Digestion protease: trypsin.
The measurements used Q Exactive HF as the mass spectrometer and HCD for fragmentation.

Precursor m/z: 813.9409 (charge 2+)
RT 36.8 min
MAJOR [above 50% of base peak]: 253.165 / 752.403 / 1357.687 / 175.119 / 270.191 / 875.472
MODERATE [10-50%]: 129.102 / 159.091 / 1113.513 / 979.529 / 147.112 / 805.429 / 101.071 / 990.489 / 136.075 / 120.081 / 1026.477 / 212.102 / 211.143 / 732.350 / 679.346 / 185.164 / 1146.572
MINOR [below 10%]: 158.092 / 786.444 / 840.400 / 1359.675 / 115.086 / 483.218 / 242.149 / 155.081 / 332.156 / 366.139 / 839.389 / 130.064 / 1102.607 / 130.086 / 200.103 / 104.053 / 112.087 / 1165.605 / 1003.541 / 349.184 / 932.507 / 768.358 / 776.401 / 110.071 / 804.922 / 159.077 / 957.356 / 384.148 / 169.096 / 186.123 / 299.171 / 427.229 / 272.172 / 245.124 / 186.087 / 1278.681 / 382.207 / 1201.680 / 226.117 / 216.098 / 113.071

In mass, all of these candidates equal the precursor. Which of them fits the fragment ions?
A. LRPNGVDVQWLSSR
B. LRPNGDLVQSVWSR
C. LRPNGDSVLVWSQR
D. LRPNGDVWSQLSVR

Best fit: A
Matched ions (b and y): 13 for A, 5 for B, 5 for C and 7 for D.

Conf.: 0.99
Ions assigned: 175.119: y1 | 349.184: y3 | 776.401: y6 | 875.472: y7 | 990.489: y8 | 1146.572: y10 | 1357.687: y12 | 679.346: y12++ | 270.191: b2 | 752.403: b7 | 979.529: b9 | 1165.605: b10 | 1278.681: b11 | 158.092: y1-NH3 | 245.124: y2-NH3 | 332.156: y3-NH3 | 253.165: b2-NH3 | 804.922: p-H2O++ | 805.429: p-NH3++ | 212.102: PN internal | 483.218: PNGVD internal | 101.071: Imm-Q | 112.087: Imm-R-NH3 | 159.091: Imm-W